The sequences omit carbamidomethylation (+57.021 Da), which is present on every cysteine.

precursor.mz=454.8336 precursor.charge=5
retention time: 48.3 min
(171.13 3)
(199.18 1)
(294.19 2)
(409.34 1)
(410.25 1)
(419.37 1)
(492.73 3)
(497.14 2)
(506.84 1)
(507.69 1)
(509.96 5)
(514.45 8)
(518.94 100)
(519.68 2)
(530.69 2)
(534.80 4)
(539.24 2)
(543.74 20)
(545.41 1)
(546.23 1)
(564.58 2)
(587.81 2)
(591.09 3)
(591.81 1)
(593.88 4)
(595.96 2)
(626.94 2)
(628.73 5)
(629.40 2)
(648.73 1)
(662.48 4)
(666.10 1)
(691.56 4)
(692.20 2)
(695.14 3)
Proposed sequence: VVSTLHIQHQDWMSGKEFK
Certainty: fairly confident
Runners-up: nothing close
Modified residues: none | Elemental formula: C102H156N28O29S | Precursor neutral mass: 2269.132 Da
Labelled peaks: 171.13 (a2+), 662.48 (y16+++), 691.56 (y17+++)

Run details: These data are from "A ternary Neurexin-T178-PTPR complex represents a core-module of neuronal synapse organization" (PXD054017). Species in the dataset: Mus musculus and Rattus norvegicus. Experimental condition: material: brain membrane fraction; treatment: affinity purification with anti-GRM4; method: Orbitrap Elite, CID top10. Digestion was done with trypsin. Method used for fragmentation: CID. MS2 resolution: low (0.5 m/z tolerance).